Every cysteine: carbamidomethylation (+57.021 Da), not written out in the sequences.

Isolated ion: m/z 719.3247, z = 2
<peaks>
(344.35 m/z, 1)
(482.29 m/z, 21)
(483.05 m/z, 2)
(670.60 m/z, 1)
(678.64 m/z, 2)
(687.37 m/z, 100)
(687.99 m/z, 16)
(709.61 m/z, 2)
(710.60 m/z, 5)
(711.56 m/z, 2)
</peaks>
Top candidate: [Gln->pyro-Glu]-QM[Oxidation]TDFENELRR (confidence 0.60); else something unlisted (confidence 0.40)
Measured neutral mass: 1436.635 Da
What each peak is: 482.29: y7(2+), 687.37: y5, 710.60: prec-H2O(2+)

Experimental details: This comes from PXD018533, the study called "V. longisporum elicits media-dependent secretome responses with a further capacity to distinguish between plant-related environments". The sample originates from Verticillium longisporum. Experimental condition: strain: Vl43; material: culture supernatant (exoproteome); medium: simulated xylem medium; time: 4 days in test medium after 4 days pre-culture. Digestion protease: trypsin. Instrument: LTQ Orbitrap Velos; fragmentation: CID. MS2 resolution: low (0.5 m/z tolerance).